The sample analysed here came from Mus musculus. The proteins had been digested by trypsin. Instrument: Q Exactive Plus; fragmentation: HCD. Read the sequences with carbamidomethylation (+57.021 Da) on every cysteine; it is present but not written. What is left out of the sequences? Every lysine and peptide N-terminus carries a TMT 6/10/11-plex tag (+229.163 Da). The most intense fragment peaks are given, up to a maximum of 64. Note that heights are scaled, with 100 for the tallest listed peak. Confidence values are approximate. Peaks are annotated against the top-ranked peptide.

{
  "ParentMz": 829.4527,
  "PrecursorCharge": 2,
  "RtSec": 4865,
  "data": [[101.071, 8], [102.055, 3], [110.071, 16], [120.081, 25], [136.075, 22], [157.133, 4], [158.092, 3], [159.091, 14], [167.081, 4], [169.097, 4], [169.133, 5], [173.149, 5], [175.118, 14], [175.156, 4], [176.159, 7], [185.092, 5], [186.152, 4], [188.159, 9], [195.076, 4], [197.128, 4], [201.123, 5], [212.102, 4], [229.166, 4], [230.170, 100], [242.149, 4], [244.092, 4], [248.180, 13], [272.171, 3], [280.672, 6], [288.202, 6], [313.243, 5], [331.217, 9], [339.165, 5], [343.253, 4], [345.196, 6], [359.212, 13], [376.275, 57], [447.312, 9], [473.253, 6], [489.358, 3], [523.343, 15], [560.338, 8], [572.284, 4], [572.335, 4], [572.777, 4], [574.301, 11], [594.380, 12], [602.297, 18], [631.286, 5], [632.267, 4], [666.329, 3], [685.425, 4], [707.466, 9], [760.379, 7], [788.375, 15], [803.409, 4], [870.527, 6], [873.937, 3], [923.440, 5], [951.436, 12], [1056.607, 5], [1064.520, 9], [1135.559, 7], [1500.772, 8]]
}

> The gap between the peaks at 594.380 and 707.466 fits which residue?
The difference is 113.086, which corresponds to leucine or isoleucine (L/I), residue mass 113.084.

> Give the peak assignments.
376.275,y_1
523.343,y_2
594.380,y_3
707.466,y_4
870.527,y_5
1056.607,y_6
359.212,b_1
473.253,b_2
602.297,b_3
788.375,b_4
951.436,b_5
1064.520,b_6
1135.559,b_7
331.217,a_1
574.301,a_3
760.379,a_4
923.440,a_5
244.092,internal-NE
102.055,immonium E
120.081,immonium F
136.075,immonium Y
159.091,immonium W
230.170,cleaved tag

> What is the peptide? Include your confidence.
ENEWYLAFK
Assignment confidence: 99%

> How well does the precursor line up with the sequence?
Calculation gives m/z 829.4531, hence an error of -0.5 ppm.

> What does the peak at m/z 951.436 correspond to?
m/z 951.436 corresponds to b_5, i.e. the first 5 residues (ENEWY), charge 1+.

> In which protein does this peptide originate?
DNA mismatch repair protein Msh2 (Msh2, P43247), residues 114 to 122.